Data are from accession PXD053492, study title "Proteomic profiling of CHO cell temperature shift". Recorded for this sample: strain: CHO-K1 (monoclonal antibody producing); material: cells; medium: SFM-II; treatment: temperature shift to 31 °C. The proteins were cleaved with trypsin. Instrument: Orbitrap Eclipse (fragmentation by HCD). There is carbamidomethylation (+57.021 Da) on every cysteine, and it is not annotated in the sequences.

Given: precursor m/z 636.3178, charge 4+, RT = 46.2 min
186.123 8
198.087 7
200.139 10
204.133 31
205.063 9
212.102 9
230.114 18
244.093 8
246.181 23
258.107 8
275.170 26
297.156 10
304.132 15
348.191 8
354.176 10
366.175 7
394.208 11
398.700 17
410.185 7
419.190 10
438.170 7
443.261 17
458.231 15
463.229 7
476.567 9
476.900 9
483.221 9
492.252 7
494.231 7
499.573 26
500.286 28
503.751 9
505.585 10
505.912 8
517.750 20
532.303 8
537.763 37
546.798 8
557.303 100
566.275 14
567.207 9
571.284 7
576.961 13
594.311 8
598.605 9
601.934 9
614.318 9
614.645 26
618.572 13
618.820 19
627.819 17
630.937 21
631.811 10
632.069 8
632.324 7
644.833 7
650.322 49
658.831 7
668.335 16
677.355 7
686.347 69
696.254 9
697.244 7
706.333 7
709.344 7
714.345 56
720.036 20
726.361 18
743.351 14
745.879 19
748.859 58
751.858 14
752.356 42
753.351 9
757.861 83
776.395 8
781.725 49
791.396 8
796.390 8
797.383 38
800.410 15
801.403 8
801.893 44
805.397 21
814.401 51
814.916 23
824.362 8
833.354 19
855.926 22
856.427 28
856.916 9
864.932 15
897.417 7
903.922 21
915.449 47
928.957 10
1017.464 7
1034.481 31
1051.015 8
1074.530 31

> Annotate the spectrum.
y_2-H2O (186.123), y_2 (204.133), int(GGP) (212.102), int(TQ) (230.114), b_2 (244.093), int(QE) (258.107), y_3 (275.170), int(PAQ) (297.156), int(PPAQ) (394.208), y_9-H2O++ (398.700), b_4 (438.170), y_5 (443.261), y_10++ (458.231), b_13+++ (476.567), b_13+++ M+1 (476.900), y_6 (500.286), b_14+++ (505.585), b_9++ (517.750), y_7 (557.303), b_10++ (566.275), b_5 (567.207), b_16+++ (576.961), parent-H2O++++ (631.811), parent-NH3++++ (632.069), parent-NH3++++ M+1 (632.324), b_12++ (650.322), y_8-H2O (668.335), y_8 (686.347), b_6 (696.254), b_13++ (714.345), y_16-H2O++ (745.879), b_14-H2O++ (748.859), b_14++ (757.861), y_9-H2O (796.390), y_9-NH3 (797.383), b_15-H2O++ (805.397), y_9 (814.401), b_7 (824.362), b_16-H2O++ (855.926), b_16-NH3++ (856.427), b_16++ (864.932), y_10 (915.449), b_17++ (928.957), b_9-NH3 (1017.464), b_9 (1034.481)

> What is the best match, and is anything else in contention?
NEGHEEKPLPPAQSLTQEGGPAAGK
Confidence in the match: near certain, 99%